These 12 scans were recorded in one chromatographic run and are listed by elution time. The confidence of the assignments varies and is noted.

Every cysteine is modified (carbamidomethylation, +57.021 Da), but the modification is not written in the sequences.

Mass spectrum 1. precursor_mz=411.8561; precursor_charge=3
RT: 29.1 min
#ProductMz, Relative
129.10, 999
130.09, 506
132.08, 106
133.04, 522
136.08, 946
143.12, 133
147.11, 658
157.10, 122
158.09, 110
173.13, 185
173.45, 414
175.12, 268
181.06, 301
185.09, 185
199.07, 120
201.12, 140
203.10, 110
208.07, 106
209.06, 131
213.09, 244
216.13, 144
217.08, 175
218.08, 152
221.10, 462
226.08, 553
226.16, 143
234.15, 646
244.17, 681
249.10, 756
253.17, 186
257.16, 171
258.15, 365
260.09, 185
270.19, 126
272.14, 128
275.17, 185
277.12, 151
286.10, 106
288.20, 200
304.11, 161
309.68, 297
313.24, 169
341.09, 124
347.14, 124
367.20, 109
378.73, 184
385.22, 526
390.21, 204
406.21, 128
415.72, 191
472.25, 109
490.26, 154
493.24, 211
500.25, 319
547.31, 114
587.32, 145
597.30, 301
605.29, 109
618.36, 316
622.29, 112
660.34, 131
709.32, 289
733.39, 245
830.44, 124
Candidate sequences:
1. ENCPDLRN[Deamidated]SK (0.98)
Modifications: deamidation on N8
Matched intensity: 39%
Protein: Nucleotide sugar dehydrogenase (wbtE, D5RFH2)
Species: Fusobacterium nucleatum
What each peak is: 147.11 = y1; 234.15 = y2; 618.36 = y5; 309.68 = y5^2; 733.39 = y6; 367.20 = y6^2; 830.44 = y7; 415.72 = y7^2; 129.10 = y1-18; 130.09 = y1-17; 216.13 = y2-18; 226.08 = b2-18; 385.22 = internal DLR; 472.25 = internal LRN[Deamidated]S; 500.25 = internal DLRN[Deamidated]; 597.30 = internal PDLRN[Deamidated]; 133.04 = imm. C(cam)

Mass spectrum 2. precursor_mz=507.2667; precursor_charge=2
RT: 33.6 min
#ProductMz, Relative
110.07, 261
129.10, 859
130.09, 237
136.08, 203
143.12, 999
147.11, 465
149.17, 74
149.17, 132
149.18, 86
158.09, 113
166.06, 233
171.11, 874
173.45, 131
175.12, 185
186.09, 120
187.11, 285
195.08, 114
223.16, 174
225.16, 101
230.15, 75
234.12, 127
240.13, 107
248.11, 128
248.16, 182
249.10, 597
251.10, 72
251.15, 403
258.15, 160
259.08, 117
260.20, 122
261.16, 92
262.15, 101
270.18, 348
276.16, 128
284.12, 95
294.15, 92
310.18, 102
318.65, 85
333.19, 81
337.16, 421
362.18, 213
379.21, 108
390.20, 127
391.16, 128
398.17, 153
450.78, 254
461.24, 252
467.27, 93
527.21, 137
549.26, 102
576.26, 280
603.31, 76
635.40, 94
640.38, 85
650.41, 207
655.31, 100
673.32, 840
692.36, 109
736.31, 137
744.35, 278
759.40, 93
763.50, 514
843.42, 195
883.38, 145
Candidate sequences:
1. AVVAPN[Deamidated]ANEK (0.99)
Modifications: deamidation on N6
Matched intensity: 51%
Protein: Aspartate--tRNA ligase (aspS, Q8RGJ4)
Species: Fusobacterium nucleatum
What each peak is: 147.11 = y1; 276.16 = y2; 390.20 = y3; 461.24 = y4; 576.26 = y5; 673.32 = y6; 337.16 = y6^2; 744.35 = y7; 843.42 = y8; 171.11 = b2; 270.18 = b3; 129.10 = y1-18; 130.09 = y1-17; 258.15 = y2-18; 655.31 = y6-18; 143.12 = a2; 158.09 = internal AN-28; 186.09 = internal AN; 284.12 = internal APN[Deamidated]; 398.17 = internal PN[Deamidated]AN; 527.21 = internal PN[Deamidated]ANE

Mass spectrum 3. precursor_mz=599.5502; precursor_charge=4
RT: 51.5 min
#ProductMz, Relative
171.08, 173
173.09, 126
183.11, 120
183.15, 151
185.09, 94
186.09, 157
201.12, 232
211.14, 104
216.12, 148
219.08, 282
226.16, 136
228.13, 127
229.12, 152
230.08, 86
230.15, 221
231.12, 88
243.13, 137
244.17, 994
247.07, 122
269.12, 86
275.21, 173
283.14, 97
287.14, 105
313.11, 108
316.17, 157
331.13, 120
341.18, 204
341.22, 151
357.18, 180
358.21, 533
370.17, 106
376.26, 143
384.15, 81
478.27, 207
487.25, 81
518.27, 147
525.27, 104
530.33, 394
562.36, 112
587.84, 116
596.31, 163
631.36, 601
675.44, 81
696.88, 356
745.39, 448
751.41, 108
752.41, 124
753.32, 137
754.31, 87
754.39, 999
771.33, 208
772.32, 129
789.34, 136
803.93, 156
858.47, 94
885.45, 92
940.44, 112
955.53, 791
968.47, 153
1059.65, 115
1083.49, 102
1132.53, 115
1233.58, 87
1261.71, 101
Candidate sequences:
1. GGATTADNTVDMSDGNAK[Methyl]ISVTKK (0.85)
Modifications: methylation on K18
Matched intensity: 38%
Protein: Outer membrane autotransporter barrel domain protein (HMPREF0397_1639, D5REK4)
Species: Fusobacterium nucleatum
What each peak is: 275.21 = y2; 376.26 = y3; 562.36 = y5; 675.44 = y6; 1059.65 = y10; 530.33 = y10^2; 587.84 = y11^2; 1261.71 = y12; 631.36 = y12^2; 696.88 = y13^2; 754.39 = y14^2; 803.93 = y15^2; 186.09 = b3; 287.14 = b4; 789.34 = b9; 745.39 = y14-18^2; 269.12 = b4-18; 370.17 = b5-18; 771.33 = b9-18; 313.11 = internal DNT-18; 331.13 = internal DNT

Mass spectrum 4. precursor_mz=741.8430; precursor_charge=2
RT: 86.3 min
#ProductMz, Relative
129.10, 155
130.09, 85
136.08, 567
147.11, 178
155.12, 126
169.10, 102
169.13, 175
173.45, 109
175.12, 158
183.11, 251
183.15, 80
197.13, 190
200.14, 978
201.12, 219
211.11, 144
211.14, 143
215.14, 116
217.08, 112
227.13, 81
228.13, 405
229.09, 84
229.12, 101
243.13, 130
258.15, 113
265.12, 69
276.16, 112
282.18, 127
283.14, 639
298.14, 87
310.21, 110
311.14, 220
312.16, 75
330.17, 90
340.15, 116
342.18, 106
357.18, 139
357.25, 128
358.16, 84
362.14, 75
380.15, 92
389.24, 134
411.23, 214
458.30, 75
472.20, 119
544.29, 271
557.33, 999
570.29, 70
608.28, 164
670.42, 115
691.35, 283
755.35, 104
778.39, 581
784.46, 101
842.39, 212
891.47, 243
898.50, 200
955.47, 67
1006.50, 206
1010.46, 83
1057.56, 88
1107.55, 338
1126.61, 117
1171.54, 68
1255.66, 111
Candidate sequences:
1. FYTDLSFGTAGM[Oxidation]R with an M+1 precursor (0.90)
Modifications: oxidation on M12
Matched intensity: 34%
Protein: Phosphoglucomutase/phosphomannomutase, alpha/beta/alpha domain II (pgm, D5RAG9)
Species: Fusobacterium nucleatum
What each peak is: 175.12 = y1; 608.28 = y6; 755.35 = y7; 842.39 = y8; 955.47 = y9; 1171.54 = y11; 311.14 = b2; 544.29 = y6-64; 691.35 = y7-64; 778.39 = y8-64; 891.47 = y9-64; 1006.50 = y10-64; 1107.55 = y11-64; 283.14 = a2; 136.08 = imm. Y

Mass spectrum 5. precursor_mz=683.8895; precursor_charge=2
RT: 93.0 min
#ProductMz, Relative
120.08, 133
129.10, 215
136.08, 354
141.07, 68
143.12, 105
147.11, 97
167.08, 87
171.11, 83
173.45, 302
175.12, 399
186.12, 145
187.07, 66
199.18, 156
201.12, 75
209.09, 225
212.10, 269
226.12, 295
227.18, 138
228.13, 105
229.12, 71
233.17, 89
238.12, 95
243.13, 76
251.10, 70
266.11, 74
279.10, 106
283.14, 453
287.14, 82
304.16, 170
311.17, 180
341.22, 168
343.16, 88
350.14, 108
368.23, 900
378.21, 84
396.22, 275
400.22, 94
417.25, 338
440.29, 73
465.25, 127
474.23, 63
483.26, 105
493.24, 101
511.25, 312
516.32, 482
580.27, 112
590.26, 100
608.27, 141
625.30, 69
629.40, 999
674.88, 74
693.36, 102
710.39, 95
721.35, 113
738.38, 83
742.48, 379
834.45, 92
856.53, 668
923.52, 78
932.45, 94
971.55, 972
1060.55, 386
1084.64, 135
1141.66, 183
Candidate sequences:
1. KN[Ammonia-loss]GIDNILVIER (0.60)
What each peak is: 175.12 = y1; 304.16 = y2; 417.25 = y3; 516.32 = y4; 629.40 = y5; 742.48 = y6; 856.53 = y7; 971.55 = y8; 1084.64 = y9; 1141.66 = y10; 226.12 = b2; 283.14 = b3; 396.22 = b4; 511.25 = b5; 625.30 = b6; 738.38 = b7; 287.14 = y2-17; 400.22 = y3-17; 209.09 = b2-17; 266.11 = b3-17; 378.21 = b4-18; 493.24 = b5-18; 608.27 = b6-17; 721.35 = b7-17; 368.23 = a4; 483.26 = a5; 710.39 = a7; 674.88 = precursor-18^2; 143.12 = internal GI-28; 171.11 = internal GI; 199.18 = internal IL-28; 201.12 = internal ID-28; 227.18 = internal IL; 228.13 = internal NI; 229.12 = internal ID; 243.13 = internal IE; 341.22 = internal NIL; 343.16 = internal IDN; 440.29 = internal NILV

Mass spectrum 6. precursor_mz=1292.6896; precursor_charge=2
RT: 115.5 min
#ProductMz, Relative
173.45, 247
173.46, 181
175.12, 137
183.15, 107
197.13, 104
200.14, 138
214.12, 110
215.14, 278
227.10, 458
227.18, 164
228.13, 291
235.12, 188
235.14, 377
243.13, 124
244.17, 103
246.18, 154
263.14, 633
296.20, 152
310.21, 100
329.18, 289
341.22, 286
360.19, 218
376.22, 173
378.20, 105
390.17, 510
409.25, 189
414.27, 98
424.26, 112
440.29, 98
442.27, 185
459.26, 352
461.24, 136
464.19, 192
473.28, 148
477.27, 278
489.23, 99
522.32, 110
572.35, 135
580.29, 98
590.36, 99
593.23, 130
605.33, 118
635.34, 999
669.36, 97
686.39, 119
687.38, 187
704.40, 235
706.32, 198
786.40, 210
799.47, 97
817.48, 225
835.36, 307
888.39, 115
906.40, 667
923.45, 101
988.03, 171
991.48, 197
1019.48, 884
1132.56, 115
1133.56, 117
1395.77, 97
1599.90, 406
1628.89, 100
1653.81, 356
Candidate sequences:
1. VYITLNIIPHNDELEALPEYVK with an M+1 precursor (0.90)
Modifications: none
Matched intensity: 48%
Protein: Peptidase, U32 family (yegQ, D5RCV1)
Species: Fusobacterium nucleatum
What each peak is: 246.18 = y2; 409.25 = y3; 635.34 = y5; 1653.81 = y14; 263.14 = b2; 376.22 = b3; 477.27 = b4; 590.36 = b5; 704.40 = b6; 817.48 = b7; 459.26 = b4-18; 572.35 = b5-18; 686.39 = b6-18; 687.38 = b6-17; 799.47 = b7-18; 235.14 = a2; 329.18 = internal TLN; 341.22 = internal LNI; 360.19 = internal YIT-18; 378.20 = internal YIT; 390.17 = internal PEY; 442.27 = internal ITLN; 464.19 = internal PHND; 489.23 = internal PEYV; 593.23 = internal PHNDE; 706.32 = internal PHNDEL

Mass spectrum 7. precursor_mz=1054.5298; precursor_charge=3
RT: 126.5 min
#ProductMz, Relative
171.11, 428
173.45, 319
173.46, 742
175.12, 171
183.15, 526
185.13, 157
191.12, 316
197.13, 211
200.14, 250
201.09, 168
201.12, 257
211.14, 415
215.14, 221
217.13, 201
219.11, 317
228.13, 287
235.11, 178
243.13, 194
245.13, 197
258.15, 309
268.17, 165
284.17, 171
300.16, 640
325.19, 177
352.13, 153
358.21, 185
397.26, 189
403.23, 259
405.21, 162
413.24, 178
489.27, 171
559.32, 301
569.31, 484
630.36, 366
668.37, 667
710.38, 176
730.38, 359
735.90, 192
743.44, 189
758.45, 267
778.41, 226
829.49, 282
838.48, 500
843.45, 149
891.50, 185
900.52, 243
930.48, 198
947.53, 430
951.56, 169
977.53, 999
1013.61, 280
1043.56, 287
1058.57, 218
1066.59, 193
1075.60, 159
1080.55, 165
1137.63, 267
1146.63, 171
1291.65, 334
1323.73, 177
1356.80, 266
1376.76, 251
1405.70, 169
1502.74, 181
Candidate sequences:
1. ISGLFFAGQIN[Deamidated]GTSGYEEAAAQGFIAGVNAAK with an M+1 precursor (0.55)
2. ISGLFFAGQINGTSGYEEAAAQGFIAGVNAAK with an M+2 precursor (0.30)
A deamidated peptide is hard to tell from a heavier isotope of the unmodified one.
Protein: tRNA uridine 5-carboxymethylaminomethyl modification enzyme MnmG 1 (mnmG1, Q8RHA1)
Species: Fusobacterium nucleatum
What each peak is (top candidate): 403.23 = y4; 559.32 = y6; 630.36 = y7; 743.44 = y8; 947.53 = y10; 1075.60 = y11; 1146.63 = y12; 201.12 = b2; 258.15 = b3; 200.14 = y2-18; 1058.57 = y11-17

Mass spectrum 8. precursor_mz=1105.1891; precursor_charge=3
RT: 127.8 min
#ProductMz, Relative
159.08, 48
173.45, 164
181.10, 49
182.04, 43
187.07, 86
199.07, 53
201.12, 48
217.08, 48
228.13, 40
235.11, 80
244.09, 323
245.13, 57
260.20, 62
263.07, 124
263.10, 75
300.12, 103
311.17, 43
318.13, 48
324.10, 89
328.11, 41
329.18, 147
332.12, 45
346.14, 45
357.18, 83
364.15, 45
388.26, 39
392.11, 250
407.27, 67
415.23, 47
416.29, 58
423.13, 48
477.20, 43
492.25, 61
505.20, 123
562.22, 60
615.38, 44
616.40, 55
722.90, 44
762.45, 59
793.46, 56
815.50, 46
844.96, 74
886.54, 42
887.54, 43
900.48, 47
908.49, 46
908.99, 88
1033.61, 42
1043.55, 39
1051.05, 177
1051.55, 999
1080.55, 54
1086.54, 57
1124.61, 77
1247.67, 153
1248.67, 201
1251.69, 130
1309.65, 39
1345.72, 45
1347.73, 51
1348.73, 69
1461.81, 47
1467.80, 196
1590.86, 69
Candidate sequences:
1. N[Deamidated]AGIYCFDTVYSDVNNLDGFRQEVQFIK (0.85)
Modifications: deamidation on N1
Matched intensity: 17%
Protein: Citrate lyase subunit beta (citE, D5RB16)
Species: Fusobacterium nucleatum
What each peak is: 260.20 = y2; 407.27 = y3; 1251.69 = y10; 1086.54 = y18^2; 187.07 = b2; 244.09 = b3; 357.18 = b4; 159.08 = a2; 329.18 = a4

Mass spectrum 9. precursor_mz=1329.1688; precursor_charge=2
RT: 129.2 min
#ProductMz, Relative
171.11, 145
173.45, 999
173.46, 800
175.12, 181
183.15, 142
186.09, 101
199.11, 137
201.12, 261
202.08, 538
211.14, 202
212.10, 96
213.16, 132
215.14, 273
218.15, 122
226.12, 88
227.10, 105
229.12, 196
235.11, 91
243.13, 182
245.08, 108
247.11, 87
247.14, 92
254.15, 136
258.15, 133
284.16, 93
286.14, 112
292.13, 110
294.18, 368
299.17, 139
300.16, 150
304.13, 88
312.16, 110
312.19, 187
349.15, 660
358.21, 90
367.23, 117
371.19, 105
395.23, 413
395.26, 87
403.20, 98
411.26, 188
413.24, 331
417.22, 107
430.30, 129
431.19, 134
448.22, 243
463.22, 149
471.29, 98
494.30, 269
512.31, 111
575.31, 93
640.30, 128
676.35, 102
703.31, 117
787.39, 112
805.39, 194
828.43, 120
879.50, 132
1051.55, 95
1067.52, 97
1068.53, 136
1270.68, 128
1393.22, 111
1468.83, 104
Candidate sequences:
1. TPITVISAQSEYALDYVETIDEAK with an M+1 precursor (0.90)
Modifications: none
Matched intensity: 29%
Protein: histidine kinase (HMPREF0397_0230, D5RAJ5)
Species: Fusobacterium nucleatum
What each peak is: 218.15 = y2; 575.31 = y5; 676.35 = y6; 805.39 = y7; 1067.52 = y9; 199.11 = b2; 312.19 = b3; 413.24 = b4; 512.31 = b5; 201.12 = y2-17; 787.39 = y7-18; 294.18 = b3-18; 395.23 = b4-18; 494.30 = b5-18; 171.11 = a2; 300.16 = internal ALD; 411.26 = internal PITV; 463.22 = internal YALD

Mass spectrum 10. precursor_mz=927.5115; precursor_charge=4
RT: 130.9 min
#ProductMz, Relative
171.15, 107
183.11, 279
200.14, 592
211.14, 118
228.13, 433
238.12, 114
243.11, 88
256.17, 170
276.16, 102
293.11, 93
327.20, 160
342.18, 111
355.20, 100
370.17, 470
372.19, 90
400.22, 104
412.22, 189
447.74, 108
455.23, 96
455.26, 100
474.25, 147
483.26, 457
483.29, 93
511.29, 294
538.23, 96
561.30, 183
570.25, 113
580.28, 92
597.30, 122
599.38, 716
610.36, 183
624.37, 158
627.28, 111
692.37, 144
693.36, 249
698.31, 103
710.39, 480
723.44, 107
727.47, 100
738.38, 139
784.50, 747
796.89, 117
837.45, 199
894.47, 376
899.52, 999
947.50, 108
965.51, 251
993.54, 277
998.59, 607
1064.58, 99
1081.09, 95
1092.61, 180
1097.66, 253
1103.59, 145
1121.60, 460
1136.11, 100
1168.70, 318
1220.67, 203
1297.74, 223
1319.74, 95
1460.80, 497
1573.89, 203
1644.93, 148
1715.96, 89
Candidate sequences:
1. QVPSGQLPSAVGVVVQNTGTAAAIYEAVVN[Deamidated]GKPLIEK with an M+1 precursor (0.90)
Modifications: deamidation on N30
Matched intensity: 78%
Protein: Ion-translocating oxidoreductase complex subunit C (rnfC, D5RF80)
Species: Fusobacterium nucleatum
What each peak is: 276.16 = y2; 599.38 = y5; 727.47 = y6; 784.50 = y7; 899.52 = y8; 998.59 = y9; 1097.66 = y10; 1168.70 = y11; 1297.74 = y12; 1460.80 = y13; 1573.89 = y14; 1644.93 = y15; 1715.96 = y16; 228.13 = b2; 412.22 = b4; 597.30 = b6; 710.39 = b7; 894.47 = b9; 965.51 = b10; 1064.58 = b11; 1121.60 = b12; 1220.67 = b13; 1319.74 = b14; 1136.11 = y22-17^2; 580.28 = b6-17; 692.37 = b7-18; 693.36 = b7-17; 947.50 = b10-18; 1103.59 = b12-18; 200.14 = a2; 211.14 = internal LP; 243.11 = internal QN; 256.17 = internal VGV; 293.11 = internal YE; 327.20 = internal VVQ; 342.18 = internal VQN; 355.20 = internal PSAV; 370.17 = internal PSGQ; 400.22 = internal VN[Deamidated]GK; 483.26 = internal PSGQL; 511.29 = internal PSAVGV

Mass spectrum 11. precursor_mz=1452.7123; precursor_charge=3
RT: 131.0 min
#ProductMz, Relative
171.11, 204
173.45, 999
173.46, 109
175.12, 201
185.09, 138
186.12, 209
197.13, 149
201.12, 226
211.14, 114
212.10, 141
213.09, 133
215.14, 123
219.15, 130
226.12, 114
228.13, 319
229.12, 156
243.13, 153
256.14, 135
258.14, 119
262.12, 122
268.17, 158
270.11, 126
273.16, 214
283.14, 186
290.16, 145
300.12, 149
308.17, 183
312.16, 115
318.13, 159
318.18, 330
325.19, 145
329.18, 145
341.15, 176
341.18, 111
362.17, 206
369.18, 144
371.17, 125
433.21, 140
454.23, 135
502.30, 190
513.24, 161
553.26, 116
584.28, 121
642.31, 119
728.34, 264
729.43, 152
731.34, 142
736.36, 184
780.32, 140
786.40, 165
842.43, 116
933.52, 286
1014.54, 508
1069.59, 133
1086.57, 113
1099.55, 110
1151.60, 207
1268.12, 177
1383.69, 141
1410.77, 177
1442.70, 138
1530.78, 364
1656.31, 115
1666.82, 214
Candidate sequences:
1. VAFVDPSSTSGYIFPAVILM[Oxidation]DHGINVEQDITYQFAGGHDK with an M+1 precursor (0.45)
2. VAFVDPSSTSGYIFPAVILM[Oxidation]DHGINIDQDITYQFAGGHDK with an M+1 precursor (0.10)
Another sequence also explains some of the peaks.
What each peak is (top candidate): 513.24 = y5; 584.28 = y6; 731.34 = y7; 1442.70 = y26^2; 171.11 = b2; 318.18 = b3; 553.26 = y10-18^2

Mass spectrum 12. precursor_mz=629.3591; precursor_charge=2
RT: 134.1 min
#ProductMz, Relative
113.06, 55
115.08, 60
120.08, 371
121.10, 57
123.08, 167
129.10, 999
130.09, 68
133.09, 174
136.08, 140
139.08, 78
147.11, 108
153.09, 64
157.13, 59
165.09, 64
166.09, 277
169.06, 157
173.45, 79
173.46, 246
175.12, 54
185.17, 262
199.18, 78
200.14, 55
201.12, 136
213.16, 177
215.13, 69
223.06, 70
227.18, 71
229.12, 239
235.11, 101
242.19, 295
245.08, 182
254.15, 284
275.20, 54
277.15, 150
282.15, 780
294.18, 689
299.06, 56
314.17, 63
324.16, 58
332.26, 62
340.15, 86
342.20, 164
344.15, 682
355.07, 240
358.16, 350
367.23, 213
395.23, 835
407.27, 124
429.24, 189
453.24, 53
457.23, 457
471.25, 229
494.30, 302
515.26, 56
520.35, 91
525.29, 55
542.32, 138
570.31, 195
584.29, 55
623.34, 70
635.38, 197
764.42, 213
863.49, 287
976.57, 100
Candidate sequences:
1. AN[Ammonia-loss]LIVEDLLKF (0.75)
What each peak is: 166.09 = y1; 294.18 = y2; 407.27 = y3; 520.35 = y4; 635.38 = y5; 764.42 = y6; 863.49 = y7; 976.57 = y8; 169.06 = b2; 282.15 = b3; 395.23 = b4; 494.30 = b5; 623.34 = b6; 277.15 = y2-17; 254.15 = a3; 367.23 = a4; 340.15 = internal EDL-18; 342.20 = internal IVE; 344.15 = internal VED; 358.16 = internal EDL; 457.23 = internal IVED; 471.25 = internal EDLL; 120.08 = imm. F

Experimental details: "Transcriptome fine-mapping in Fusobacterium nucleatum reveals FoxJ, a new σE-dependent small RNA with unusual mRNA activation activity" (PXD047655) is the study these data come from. Sample organism: Fusobacterium nucleatum subsp. nucleatum ATCC 23726. Recorded for this sample: strain: ATCC 23726; material: cells; genome: NZ_CP028109.1. Protein cleavage by trypsin. The mass spectrometer used was Orbitrap Fusion, with HCD as the fragmentation method.